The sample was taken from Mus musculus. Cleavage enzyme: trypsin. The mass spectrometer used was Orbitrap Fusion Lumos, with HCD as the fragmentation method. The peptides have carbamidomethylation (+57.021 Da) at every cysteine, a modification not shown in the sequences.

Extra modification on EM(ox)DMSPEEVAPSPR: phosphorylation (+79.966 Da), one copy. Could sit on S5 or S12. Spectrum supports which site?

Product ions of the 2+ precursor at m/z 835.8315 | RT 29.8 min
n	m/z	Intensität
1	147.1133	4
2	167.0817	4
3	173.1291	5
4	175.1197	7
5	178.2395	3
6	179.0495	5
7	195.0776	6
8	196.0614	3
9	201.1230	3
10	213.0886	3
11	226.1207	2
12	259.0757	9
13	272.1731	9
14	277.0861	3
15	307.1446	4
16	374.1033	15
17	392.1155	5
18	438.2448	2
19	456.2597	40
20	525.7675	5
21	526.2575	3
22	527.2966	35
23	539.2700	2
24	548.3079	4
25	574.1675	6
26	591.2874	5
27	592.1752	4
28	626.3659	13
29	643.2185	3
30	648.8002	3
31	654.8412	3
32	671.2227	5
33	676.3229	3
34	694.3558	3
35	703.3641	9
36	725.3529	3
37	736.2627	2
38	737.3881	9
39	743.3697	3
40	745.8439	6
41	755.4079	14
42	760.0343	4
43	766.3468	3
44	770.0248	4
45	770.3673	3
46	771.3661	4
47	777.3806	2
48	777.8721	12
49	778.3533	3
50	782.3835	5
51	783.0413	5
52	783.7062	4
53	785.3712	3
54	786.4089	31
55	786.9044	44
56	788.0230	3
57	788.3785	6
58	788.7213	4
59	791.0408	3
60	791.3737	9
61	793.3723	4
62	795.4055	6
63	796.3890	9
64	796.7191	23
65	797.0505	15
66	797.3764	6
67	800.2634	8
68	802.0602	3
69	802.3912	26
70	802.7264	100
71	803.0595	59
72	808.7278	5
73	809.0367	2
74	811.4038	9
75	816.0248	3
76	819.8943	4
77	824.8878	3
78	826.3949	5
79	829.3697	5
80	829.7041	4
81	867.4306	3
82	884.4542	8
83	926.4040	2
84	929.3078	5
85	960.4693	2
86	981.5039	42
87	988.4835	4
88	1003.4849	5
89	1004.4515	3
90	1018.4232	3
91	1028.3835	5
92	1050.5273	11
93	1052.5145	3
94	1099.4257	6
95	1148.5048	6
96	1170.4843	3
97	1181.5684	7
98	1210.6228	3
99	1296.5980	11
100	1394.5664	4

Evidence: y4 at 456.2597, y5 at 527.2966 and y9 at 981.5039. Fits S5. Does not fit S12. The peptide is EM(ox)DMS(ph)PEEVAPSPR; the site is S5.

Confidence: high
Peak labels: 175.1197 y1 | 272.1731 y2 | 456.2597 y4 | 527.2966 y5 | 626.3659 y6 | 755.4079 y7 | 884.4542 y8 | 981.5039 y9 | 1148.5048 y10 | 1394.5664 y12 | 277.0861 b2 | 392.1155 b3 | 438.2448 y4-H2O | 867.4306 y8-NH3 | 1050.5273 y10-H3PO4 | 525.7675 y10-H3PO4++ | 1181.5684 y11-H3PO4 | 591.2874 y11-H3PO4++ | 1296.5980 y12-H3PO4 | 648.8002 y12-H3PO4++ | 213.0886 b2-CH4SO | 259.0757 b2-H2O | 374.1033 b3-H2O | 592.1752 b5-H3PO4 | 526.2575 int. PEEVA